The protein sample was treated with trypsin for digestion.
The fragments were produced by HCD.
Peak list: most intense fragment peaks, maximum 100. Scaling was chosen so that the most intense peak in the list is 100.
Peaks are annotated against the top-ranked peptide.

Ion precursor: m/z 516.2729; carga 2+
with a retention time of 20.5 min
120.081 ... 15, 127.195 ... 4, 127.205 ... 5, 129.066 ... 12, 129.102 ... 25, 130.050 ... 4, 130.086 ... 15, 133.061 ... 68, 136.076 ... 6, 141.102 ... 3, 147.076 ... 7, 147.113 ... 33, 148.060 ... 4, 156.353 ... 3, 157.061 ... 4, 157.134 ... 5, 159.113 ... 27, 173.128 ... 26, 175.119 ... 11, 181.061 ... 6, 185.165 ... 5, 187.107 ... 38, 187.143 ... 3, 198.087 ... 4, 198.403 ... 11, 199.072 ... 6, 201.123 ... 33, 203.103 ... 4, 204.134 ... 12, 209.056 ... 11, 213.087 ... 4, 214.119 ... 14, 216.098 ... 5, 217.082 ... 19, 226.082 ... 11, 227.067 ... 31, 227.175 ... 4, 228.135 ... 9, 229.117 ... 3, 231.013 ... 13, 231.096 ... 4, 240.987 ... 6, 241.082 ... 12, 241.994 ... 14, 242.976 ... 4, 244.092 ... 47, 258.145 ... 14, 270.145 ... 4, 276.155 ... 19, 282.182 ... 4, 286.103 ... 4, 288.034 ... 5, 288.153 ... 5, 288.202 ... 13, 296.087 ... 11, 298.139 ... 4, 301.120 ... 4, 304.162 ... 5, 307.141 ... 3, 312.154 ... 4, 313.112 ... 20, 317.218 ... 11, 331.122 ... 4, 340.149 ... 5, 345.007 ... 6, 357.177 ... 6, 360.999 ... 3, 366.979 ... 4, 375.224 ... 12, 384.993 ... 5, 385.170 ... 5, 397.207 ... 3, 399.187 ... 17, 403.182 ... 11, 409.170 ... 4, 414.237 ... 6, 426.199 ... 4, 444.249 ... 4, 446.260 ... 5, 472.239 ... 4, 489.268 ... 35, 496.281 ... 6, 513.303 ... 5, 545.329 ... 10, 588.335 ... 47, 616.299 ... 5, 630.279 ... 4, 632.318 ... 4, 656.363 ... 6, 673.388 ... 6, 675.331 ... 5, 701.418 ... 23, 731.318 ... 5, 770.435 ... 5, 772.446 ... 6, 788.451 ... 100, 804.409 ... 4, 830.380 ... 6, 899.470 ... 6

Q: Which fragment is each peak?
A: 147.113: y1; 276.155: y2; 375.224: y3; 489.268: y4; 588.335: y5; 701.418: y6; 788.451: y7; 244.092: b2; 331.122: b3; 129.102: y1-H2O; 130.086: y1-NH3; 258.145: y2-H2O; 472.239: y4-NH3; 770.435: y7-H2O; 226.082: b2-H2O; 227.067: b2-NH3; 313.112: b3-H2O; 426.199: b4-H2O; 216.098: a2; 414.237: internal SLVN

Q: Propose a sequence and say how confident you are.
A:
* DQSLVNVEK 0.99

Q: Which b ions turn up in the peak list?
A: b2 and b3.

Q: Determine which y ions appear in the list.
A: y1, y2, y3, y4, y5, y6 and y7.